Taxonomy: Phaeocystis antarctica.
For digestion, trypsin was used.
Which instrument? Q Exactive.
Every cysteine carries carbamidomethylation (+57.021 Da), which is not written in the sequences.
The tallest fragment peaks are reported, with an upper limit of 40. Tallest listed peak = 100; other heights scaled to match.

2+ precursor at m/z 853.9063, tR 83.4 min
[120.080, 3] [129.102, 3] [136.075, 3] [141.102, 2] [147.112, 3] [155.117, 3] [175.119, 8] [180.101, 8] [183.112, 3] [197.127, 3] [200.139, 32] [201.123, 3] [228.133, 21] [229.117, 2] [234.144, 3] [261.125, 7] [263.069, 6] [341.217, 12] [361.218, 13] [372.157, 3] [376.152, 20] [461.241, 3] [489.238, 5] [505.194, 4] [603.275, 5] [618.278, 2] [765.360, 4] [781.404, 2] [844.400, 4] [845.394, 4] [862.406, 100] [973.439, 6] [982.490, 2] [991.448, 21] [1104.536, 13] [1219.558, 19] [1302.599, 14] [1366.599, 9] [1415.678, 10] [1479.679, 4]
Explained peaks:
mz,ion
175.119,y1 +R
361.218,y3 +SV
765.360,y7
862.406,y8 +P
991.448,y9 +E
1104.536,y10 +L
1219.558,y11 +D
1366.599,y12 +M[Oxidation]
1479.679,y13 +L
228.133,b2 +NI
341.217,b3 +L
603.275,b5 +M[Oxidation]D
844.400,y8-H2O
973.439,y9-H2O
1302.599,y12-CH4SO
1415.678,y13-CH4SO
781.404,b7-CH4SO
200.139,a2
201.123,int(DL-CO)
229.117,int(DL)
261.125,int(LM[Oxidation])
263.069,int(M[Oxidation]D)
376.152,int(LM[Oxidation]D)
489.238,int(ILM[Oxidation]D)
505.194,int(M[Oxidation]DLE)
Candidate: NILM[Oxidation]DLEPGTMDSVR
How sure: firm, 99%
Close rivals: n/a
Elemental formula: C70H119N19O26S2
Calculated monoisotopic mass: 1705.8015 Da
Share of listed intensity explained: 88%
Bond coverage: 9 of 14
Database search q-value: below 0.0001
Taxon: Phaeocystis antarctica